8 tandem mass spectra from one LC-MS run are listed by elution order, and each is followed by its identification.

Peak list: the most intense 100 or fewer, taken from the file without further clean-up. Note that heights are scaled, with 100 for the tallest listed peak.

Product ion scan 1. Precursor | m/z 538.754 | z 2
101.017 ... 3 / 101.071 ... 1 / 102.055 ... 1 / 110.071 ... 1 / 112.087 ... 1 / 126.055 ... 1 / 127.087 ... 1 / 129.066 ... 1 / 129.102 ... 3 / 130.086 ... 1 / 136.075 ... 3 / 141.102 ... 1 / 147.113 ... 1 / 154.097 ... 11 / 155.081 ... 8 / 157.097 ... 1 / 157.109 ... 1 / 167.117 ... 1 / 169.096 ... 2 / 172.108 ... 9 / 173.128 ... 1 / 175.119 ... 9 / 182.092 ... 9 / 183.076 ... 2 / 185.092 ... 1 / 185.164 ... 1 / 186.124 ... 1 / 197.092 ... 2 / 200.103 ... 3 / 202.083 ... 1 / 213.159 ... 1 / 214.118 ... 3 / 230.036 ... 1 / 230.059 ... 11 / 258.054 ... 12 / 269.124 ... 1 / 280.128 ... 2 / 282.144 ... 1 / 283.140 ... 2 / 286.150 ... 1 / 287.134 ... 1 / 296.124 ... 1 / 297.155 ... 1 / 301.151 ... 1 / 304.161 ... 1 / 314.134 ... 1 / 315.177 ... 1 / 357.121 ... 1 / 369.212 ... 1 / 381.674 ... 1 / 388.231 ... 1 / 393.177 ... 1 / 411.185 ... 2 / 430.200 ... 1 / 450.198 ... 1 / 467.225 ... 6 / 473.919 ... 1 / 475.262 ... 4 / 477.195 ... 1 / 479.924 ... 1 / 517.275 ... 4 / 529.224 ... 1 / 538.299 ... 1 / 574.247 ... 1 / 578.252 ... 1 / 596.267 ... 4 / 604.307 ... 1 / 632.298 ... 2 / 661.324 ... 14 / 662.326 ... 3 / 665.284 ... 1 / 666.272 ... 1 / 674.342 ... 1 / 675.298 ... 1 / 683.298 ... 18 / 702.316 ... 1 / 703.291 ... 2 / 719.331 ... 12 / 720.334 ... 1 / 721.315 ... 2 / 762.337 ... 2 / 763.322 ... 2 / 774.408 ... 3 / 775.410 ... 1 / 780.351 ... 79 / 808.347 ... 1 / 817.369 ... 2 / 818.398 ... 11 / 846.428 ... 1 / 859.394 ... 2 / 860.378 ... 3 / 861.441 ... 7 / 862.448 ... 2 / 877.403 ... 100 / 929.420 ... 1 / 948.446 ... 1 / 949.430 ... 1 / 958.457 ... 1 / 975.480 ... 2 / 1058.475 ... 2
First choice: QAPPSEYER
Posterior probability: 99%
Taxon: Mus musculus | Order taken from the database: none
Peak identities: 175.119 is y(1); 304.161 is y(2); 467.225 is y(3); 596.267 is y(4); 683.298 is y(5); 780.351 is y(6); 877.403 is y(7); 948.446 is y(8); 200.103 is b(2); 297.155 is b(3); 157.109 is y(1)-H2O; 286.150 is y(2)-H2O; 287.134 is y(2)-NH3; 450.198 is y(3)-NH3; 578.252 is y(4)-H2O; 665.284 is y(5)-H2O; 666.272 is y(5)-NH3; 762.337 is y(6)-H2O; 763.322 is y(6)-NH3; 381.674 is y(6)-H2O(2+); 859.394 is y(7)-H2O; 860.378 is y(7)-NH3; 430.200 is y(7)-H2O(2+); 182.092 is b(2)-H2O; 183.076 is b(2)-NH3; 280.128 is b(3)-NH3; 101.071 is a(1); 172.108 is a(2); 141.102 is int(AP-CO); 157.097 is int(PS-CO); 169.096 is int(AP); 185.092 is int(PS); 282.144 is int(PPS); 296.124 is int(PSE-H2O); 314.134 is int(PSE); 411.185 is int(PPSE); 477.195 is int(PSEY); 574.247 is int(PPSEY); 703.291 is int(PPSEYE); 102.055 is imm(E); 112.087 is imm(R-NH3); 136.075 is imm(Y)
Likely also present: VNSLGETAQR/2 at m/z 537.78, with 214.118 is b(2); 301.151 is b(3); 475.262 is y(4); 604.307 is y(5); 661.324 is y(6); 774.408 is y(7); 861.441 is y(8); 975.480 is y(9)

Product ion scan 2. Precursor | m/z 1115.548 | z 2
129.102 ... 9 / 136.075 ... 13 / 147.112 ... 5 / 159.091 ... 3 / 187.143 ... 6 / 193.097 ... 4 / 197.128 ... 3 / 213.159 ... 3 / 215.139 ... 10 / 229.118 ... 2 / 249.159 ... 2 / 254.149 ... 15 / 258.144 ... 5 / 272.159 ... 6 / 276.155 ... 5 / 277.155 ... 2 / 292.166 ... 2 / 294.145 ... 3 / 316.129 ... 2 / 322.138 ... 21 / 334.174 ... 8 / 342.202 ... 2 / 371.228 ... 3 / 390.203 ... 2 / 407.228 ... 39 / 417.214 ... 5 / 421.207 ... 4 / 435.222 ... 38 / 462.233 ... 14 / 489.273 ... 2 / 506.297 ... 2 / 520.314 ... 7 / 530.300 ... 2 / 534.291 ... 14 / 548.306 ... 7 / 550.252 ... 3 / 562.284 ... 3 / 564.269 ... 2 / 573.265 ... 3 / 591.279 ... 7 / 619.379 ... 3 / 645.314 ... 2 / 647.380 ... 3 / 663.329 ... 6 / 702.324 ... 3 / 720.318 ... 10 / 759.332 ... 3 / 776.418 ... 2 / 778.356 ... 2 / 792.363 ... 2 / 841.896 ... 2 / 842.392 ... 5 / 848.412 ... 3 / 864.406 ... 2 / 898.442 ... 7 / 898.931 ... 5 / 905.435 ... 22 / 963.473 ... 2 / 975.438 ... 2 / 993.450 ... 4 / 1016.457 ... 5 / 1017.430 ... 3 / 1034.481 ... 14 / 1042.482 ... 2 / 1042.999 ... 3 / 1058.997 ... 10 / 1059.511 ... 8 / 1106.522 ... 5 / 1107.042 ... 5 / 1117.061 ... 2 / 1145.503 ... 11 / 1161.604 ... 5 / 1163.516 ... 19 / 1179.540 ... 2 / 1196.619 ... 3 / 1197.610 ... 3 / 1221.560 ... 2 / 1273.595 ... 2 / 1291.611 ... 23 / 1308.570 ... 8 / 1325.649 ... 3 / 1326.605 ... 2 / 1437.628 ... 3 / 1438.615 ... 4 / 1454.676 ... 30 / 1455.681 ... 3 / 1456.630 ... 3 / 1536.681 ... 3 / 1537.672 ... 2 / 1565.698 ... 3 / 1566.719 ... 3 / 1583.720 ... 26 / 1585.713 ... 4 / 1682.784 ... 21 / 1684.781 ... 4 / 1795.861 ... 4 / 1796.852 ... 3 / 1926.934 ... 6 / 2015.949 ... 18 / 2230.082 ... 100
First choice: ITGYIVEYKEEGKEEWEK
Posterior probability: 99%
Taxon: Mus musculus | Order taken from the database: none
Peak identities: 147.112 is y(1); 276.155 is y(2); 462.233 is y(3); 591.279 is y(4); 720.318 is y(5); 848.412 is y(6); 905.435 is y(7); 1034.481 is y(8); 1163.516 is y(9); 1291.611 is y(10); 1454.676 is y(11); 1583.720 is y(12); 792.363 is y(12)(2+); 1682.784 is y(13); 841.896 is y(13)(2+); 1795.861 is y(14); 898.442 is y(14)(2+); 2015.949 is y(16); 1058.997 is y(17)(2+); 215.139 is b(2); 272.159 is b(3); 435.222 is b(4); 548.306 is b(5); 647.380 is b(6); 776.418 is b(7); 534.291 is b(9)(2+); 1196.619 is b(10); 1325.649 is b(11); 663.329 is b(11)(2+); 129.102 is y(1)-H2O; 258.144 is y(2)-H2O; 573.265 is y(4)-H2O; 1016.457 is y(8)-H2O; 1145.503 is y(9)-H2O; 1273.595 is y(10)-H2O; 1565.698 is y(12)-H2O; 197.128 is b(2)-H2O; 254.149 is b(3)-H2O; 417.214 is b(4)-H2O; 530.300 is b(5)-H2O; 187.143 is a(2); 407.228 is a(4); 520.314 is a(5); 619.379 is a(6); 1107.042 is precursor-NH3(2+); 2230.082 is precursor; 213.159 is int(IV); 229.118 is int(VE); 249.159 is int(YI-CO); 277.155 is int(YI); 292.166 is int(YK); 316.129 is int(EW); 322.138 is int(TGY); 334.174 is int(GYI); 342.202 is int(IVE); 421.207 is int(EYK); 550.252 is int(EYKE); 136.075 is imm(Y); 159.091 is imm(W); 1455.681 is y(11) iso1; 1796.852 is y(14) iso1

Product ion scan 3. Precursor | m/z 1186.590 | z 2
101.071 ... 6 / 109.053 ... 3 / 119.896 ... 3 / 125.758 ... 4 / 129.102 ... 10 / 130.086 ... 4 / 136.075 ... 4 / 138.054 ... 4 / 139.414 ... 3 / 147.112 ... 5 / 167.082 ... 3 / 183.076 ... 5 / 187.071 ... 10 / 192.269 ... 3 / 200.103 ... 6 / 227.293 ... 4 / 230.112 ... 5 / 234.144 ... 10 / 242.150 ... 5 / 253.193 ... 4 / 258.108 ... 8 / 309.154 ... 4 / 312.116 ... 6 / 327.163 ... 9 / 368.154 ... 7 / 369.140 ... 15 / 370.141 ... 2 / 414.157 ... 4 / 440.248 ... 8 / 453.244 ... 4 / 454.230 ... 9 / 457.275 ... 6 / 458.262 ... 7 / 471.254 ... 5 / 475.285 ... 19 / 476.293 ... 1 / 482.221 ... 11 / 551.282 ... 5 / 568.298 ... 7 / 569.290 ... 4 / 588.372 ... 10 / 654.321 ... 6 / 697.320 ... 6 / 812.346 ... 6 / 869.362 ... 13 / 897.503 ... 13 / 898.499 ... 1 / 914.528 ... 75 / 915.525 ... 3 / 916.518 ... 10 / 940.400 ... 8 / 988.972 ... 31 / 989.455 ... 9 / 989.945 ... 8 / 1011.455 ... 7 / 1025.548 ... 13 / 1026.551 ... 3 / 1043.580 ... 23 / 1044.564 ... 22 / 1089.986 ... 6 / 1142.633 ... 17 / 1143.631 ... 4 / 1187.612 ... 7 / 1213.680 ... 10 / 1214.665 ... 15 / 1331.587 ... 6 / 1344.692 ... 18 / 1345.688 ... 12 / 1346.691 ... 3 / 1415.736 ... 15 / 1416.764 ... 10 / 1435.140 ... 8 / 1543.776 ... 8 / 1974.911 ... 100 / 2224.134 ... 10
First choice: QAEGLSENGAAMAVEPTQIQLSK
Posterior probability: 90%
Taxon: Mus musculus | Order taken from the database: Q1-A2, E3-A10, P16-Q18, Q20-L21
Peak identities: 147.112 is y(1); 234.144 is y(2); 475.285 is y(4); 588.372 is y(5); 914.528 is y(8); 1043.580 is y(9); 1142.633 is y(10); 1213.680 is y(11); 1344.692 is y(12); 1415.736 is y(13); 200.103 is b(2); 129.102 is y(1)-H2O; 130.086 is y(1)-NH3; 457.275 is y(4)-H2O; 458.262 is y(4)-NH3; 897.503 is y(8)-NH3; 1025.548 is y(9)-H2O; 183.076 is b(2)-NH3; 312.116 is b(3)-NH3; 368.154 is b(4)-H2O; 369.140 is b(4)-NH3; 482.221 is b(5)-NH3; 697.320 is b(7)-H2O; 812.346 is b(8)-NH3; 869.362 is b(9)-NH3; 940.400 is b(10)-NH3; 101.071 is a(1); 187.071 is int(EG); 230.112 is int(TQ); 242.150 is int(QI); 258.108 is int(AEG); 309.154 is int(PTQ-H2O); 327.163 is int(PTQ); 440.248 is int(PTQI); 471.254 is int(TQIQ); 370.141 is b(4)-NH3 iso1; 476.293 is y(4) iso1; 898.499 is y(8)-NH3 iso1; 915.525 is y(8) iso1; 1026.551 is y(9)-H2O iso1; 1143.631 is y(10) iso1; 1345.688 is y(12) iso1; 1346.691 is y(12) iso2

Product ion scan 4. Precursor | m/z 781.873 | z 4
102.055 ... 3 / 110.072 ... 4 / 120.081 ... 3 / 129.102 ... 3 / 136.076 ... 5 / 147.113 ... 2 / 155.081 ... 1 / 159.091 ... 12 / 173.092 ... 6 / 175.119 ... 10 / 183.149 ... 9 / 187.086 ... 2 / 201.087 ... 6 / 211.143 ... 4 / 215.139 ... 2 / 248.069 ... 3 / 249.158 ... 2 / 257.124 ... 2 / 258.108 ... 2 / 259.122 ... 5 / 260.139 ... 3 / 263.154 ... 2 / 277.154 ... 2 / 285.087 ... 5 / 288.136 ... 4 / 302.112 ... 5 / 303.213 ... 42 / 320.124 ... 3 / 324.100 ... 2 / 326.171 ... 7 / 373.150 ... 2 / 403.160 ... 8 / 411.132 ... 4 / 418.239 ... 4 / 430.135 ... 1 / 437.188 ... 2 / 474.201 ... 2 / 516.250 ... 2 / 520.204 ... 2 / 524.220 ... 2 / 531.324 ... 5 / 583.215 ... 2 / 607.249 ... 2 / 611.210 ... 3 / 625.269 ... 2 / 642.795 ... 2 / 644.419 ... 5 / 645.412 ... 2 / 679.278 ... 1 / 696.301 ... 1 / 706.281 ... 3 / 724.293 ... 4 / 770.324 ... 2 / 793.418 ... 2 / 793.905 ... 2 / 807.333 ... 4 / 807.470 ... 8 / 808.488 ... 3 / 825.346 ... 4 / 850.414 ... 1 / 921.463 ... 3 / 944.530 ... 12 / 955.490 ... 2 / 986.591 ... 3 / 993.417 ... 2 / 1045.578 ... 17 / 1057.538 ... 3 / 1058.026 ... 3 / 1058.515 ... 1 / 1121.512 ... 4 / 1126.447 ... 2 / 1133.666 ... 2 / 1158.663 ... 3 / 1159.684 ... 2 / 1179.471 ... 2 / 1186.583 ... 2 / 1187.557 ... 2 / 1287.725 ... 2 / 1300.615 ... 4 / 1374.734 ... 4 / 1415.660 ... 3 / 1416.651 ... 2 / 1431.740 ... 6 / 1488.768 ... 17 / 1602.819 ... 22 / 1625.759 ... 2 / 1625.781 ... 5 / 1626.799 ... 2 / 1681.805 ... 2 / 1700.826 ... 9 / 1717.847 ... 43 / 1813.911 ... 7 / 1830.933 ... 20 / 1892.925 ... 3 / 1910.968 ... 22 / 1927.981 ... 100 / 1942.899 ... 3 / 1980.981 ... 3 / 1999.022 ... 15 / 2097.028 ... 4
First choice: AESC[Carbamidomethyl]YLTWDAPLDNGGSEITHYIIDKR
Posterior probability: 99%
Taxon: Mus musculus | Order taken from the database: A1-E2, S3-Y5, W8-D9, S17-E18, Y22-I23
Peak identities: 175.119 is y(1); 303.213 is y(2); 418.239 is y(3); 531.324 is y(4); 807.470 is y(6); 944.530 is y(7); 1045.578 is y(8); 1158.663 is y(9); 1374.734 is y(11); 1488.768 is y(13); 1602.819 is y(14); 1717.847 is y(15); 1830.933 is y(16); 1927.981 is y(17); 1999.022 is y(18); 201.087 is b(2); 611.210 is b(5); 724.293 is b(6); 825.346 is b(7); 1126.447 is b(9); 1700.826 is y(15)-NH3; 1813.911 is y(16)-NH3; 1910.968 is y(17)-NH3; 955.490 is y(17)-H2O(2+); 2097.028 is y(19)-NH3; 430.135 is b(4)-H2O; 706.281 is b(6)-H2O; 807.333 is b(7)-H2O; 993.417 is b(8)-H2O; 1179.471 is b(10)-H2O; 173.092 is a(2); 583.215 is a(5); 696.301 is a(6); 183.149 is int(PL-CO); 211.143 is int(PL); 215.139 is int(LT); 248.069 is int(SC[Carbamidomethyl]); 249.158 is int(YL-CO); 260.139 is int(TW-CO); 277.154 is int(YL); 288.136 is int(TW); 302.112 is int(WD); 324.100 is int(C[Carbamidomethyl]Y); 326.171 is int(PLD); 373.150 is int(WDA); 403.160 is int(TWD); 411.132 is int(SC[Carbamidomethyl]Y); 437.188 is int(C[Carbamidomethyl]YL); 474.201 is int(TWDA); 524.220 is int(SC[Carbamidomethyl]YL); 102.055 is imm(E); 110.072 is imm(H); 136.076 is imm(Y); 159.091 is imm(W)

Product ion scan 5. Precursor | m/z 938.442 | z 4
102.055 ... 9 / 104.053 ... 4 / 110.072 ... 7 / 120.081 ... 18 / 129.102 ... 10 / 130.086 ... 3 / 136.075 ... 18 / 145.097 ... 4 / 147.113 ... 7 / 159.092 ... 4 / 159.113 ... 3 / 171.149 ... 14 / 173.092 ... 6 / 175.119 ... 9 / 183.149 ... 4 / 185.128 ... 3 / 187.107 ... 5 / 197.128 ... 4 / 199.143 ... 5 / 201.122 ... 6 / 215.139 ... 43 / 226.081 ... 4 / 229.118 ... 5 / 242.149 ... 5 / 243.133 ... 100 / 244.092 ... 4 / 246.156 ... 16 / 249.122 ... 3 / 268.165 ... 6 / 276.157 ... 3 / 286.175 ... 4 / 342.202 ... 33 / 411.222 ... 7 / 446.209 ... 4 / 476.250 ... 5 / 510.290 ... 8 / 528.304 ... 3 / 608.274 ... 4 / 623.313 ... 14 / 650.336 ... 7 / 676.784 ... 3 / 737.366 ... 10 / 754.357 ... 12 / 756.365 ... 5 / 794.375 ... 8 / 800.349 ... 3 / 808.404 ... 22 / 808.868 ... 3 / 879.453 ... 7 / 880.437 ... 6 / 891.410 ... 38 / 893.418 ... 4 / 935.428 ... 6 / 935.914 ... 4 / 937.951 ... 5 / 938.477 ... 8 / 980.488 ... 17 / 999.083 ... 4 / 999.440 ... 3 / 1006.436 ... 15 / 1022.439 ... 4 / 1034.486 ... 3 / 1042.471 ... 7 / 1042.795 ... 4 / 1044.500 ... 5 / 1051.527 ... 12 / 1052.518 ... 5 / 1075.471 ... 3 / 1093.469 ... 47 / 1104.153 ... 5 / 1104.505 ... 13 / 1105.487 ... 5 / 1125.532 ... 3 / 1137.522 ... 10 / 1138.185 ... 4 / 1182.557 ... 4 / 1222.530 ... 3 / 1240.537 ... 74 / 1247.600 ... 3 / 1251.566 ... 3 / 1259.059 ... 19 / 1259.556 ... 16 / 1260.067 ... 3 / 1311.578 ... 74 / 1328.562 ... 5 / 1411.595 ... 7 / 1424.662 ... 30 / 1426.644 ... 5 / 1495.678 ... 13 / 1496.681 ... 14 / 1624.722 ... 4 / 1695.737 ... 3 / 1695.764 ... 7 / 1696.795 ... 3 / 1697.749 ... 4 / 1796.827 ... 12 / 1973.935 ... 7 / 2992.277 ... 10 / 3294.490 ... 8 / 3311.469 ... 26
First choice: LEVVSVLQNDHPMGGNTYTAEALAFSDHMFTEAR
Posterior probability: 99%
Taxon: Mus musculus | Order taken from the database: L1-E2, V6-H11, P12-Y18, T31-E32
Peak identities: 175.119 is y(1); 246.156 is y(2); 476.250 is y(4); 623.313 is y(5); 754.357 is y(6); 891.410 is y(7); 446.209 is y(7)(2+); 1006.436 is y(8); 1093.469 is y(9); 1240.537 is y(10); 1311.578 is y(11); 1424.662 is y(12); 1495.678 is y(13); 1624.722 is y(14); 1695.764 is y(15); 1796.827 is y(16); 1259.059 is y(23)(2+); 1104.153 is y(30)(3+); 243.133 is b(2); 342.202 is b(3); 528.304 is b(5); 1075.471 is y(9)-H2O; 1222.530 is y(10)-H2O; 510.290 is b(5)-H2O; 1247.600 is b(24)-NH3(2+); 215.139 is a(2); 145.097 is int(TA-CO); 159.113 is int(VS-CO); 171.149 is int(VV-CO); 173.092 is int(TA); 185.128 is int(AL); 187.107 is int(VS); 199.143 is int(VV); 201.122 is int(EV-CO); 229.118 is int(EV); 242.149 is int(LQ); 249.122 is int(FT); 268.165 is int(VVS-H2O); 286.175 is int(VVS); 102.055 is imm(E); 104.053 is imm(M); 110.072 is imm(H); 120.081 is imm(F); 136.075 is imm(Y); 1259.556 is y(23)(2+) iso1; 1260.067 is y(23)(2+) iso2; 1496.681 is y(13) iso1

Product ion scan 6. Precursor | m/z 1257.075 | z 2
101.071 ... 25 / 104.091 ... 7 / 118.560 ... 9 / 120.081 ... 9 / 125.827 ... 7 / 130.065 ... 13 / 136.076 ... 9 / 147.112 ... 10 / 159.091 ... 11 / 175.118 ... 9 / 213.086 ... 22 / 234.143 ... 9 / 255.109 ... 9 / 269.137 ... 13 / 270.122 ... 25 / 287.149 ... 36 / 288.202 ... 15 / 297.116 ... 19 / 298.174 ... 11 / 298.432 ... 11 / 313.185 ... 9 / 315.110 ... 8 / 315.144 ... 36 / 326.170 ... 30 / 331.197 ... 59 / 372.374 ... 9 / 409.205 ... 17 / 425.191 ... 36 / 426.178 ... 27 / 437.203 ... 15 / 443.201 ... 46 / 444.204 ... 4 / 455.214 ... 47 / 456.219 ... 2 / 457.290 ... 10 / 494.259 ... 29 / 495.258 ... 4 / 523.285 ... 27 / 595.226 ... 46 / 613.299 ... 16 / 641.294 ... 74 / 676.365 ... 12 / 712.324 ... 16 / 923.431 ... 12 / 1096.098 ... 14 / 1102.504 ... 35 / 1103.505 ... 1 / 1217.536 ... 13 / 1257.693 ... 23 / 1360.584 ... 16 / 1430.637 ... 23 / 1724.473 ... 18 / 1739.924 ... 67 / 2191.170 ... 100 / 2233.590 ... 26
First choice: QWQPDIEWAEQFSGAVM[Oxidation]YPSK
Posterior probability: 90%
Taxon: Mus musculus | Order taken from the database: Q1-W2, P4-V16
Peak identities: 147.112 is y(1); 234.143 is y(2); 331.197 is y(3); 494.259 is y(4); 641.294 is y(5); 315.144 is b(2); 443.201 is b(3); 313.185 is y(3)-H2O; 676.365 is y(6)-CH4SO; 425.191 is b(3)-H2O; 426.178 is b(3)-NH3; 101.071 is a(1); 287.149 is a(2); 213.086 is int(PD); 326.170 is int(PDI); 455.214 is int(PDIE); 712.324 is int(PDIEWA); 120.081 is imm(F); 136.076 is imm(Y); 159.091 is imm(W); 444.204 is b(3) iso1; 456.219 is int(PDIE) iso1; 495.258 is y(4) iso1

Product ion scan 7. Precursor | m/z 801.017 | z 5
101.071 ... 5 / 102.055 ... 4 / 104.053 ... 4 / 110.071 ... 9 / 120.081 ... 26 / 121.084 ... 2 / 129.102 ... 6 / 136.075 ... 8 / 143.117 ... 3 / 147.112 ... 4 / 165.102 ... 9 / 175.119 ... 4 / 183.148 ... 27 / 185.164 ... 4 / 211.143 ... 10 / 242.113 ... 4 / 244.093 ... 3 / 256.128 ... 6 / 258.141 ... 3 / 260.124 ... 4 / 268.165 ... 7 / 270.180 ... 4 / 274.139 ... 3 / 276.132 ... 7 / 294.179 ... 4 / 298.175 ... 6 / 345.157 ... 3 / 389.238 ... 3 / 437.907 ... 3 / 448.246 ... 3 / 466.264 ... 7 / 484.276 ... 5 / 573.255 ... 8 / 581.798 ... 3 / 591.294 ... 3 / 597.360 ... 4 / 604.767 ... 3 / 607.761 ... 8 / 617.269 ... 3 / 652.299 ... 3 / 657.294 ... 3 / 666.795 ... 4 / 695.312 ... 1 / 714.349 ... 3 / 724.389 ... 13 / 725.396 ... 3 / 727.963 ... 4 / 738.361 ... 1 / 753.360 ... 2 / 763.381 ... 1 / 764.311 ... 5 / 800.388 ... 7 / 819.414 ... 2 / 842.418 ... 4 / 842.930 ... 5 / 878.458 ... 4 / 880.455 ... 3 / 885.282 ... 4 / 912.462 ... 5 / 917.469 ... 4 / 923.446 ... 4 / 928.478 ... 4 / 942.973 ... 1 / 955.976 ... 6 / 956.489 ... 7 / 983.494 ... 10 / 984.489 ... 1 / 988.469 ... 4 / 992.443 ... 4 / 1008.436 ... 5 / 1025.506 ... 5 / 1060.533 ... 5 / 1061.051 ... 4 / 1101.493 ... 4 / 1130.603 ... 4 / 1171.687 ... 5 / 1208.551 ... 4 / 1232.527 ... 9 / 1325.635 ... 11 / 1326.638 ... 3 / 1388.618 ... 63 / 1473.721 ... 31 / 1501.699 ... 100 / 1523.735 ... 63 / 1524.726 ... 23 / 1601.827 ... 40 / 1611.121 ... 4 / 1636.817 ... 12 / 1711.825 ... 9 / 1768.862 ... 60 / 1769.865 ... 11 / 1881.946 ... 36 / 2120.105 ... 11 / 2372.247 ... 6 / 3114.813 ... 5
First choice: YRGEEEPFHSVGLPIGLPLSSVIPYTHFDVQFLEK
Posterior probability: 90%
Taxon: Mus musculus | Order taken from the database: Y1-E6, P7-F8, V11-G12, P14-I15, P18-V22, P24-T26, D29-F32, L33-E34
Peak identities: 147.112 is y(1); 389.238 is y(3); 878.458 is y(7); 1025.506 is y(8); 581.798 is y(9)(2+); 1523.735 is y(12); 1636.817 is y(13); 2120.105 is y(18); 1060.533 is y(18)(2+); 764.311 is b(6); 1008.436 is b(8); 573.255 is b(9)(2+); 1232.527 is b(10); 1388.618 is b(12); 1501.699 is b(13); 1711.825 is b(15); 1768.862 is b(16); 1881.946 is b(17); 129.102 is y(1)-H2O; 258.141 is y(2)-H2O; 753.360 is y(12)-H2O(2+); 617.269 is b(5)-H2O; 607.761 is b(10)-H2O(2+); 657.294 is b(11)-H2O(2+); 183.148 is int(LP-CO); 211.143 is int(LP); 256.128 is int(SSV-H2O); 268.165 is int(GLP); 270.180 is int(VGL); 274.139 is int(SSV); 276.132 is int(QF); 298.175 is int(PLS); 484.276 is int(PLSSV); 597.360 is int(PLSSVI); 101.071 is imm(Q); 102.055 is imm(E); 110.071 is imm(H); 120.081 is imm(F); 136.075 is imm(Y); 121.084 is imm(F) iso1; 1524.726 is y(12) iso1; 1769.865 is b(16) iso1

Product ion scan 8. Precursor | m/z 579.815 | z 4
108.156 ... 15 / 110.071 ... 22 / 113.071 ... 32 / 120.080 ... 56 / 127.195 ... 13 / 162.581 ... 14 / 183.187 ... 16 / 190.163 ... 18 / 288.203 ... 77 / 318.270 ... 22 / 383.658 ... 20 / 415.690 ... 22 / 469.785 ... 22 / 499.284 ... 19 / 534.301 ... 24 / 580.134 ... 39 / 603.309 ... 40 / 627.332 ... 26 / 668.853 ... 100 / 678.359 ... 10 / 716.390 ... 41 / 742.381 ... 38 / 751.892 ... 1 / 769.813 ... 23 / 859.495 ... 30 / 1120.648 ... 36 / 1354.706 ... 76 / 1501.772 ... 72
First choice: YRDVIIVHAGETFVLEADIR
Posterior probability: 90%
Taxon: Mus musculus | Order taken from the database: Y1-V7, H8-A9, G10-E11, E16-D18, I19-R20
Peak identities: 288.203 is y(2); 603.309 is y(5); 716.390 is y(6); 859.495 is b(7); 534.301 is b(9)(2+); 627.332 is b(11)(2+); 1354.706 is b(12); 1501.772 is b(13); 668.853 is b(12)-H2O(2+); 742.381 is b(13)-H2O(2+); 110.071 is imm(H); 120.080 is imm(F)

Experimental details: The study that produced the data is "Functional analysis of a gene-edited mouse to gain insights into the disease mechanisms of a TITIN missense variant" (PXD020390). Organism: Mus musculus. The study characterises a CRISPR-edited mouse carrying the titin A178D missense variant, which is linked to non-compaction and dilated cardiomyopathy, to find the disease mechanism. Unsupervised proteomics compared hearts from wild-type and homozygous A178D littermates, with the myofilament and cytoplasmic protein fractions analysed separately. Recorded for this sample: material: heart. Peptides were produced with trypsin as the protease. Source instrument: Q Exactive.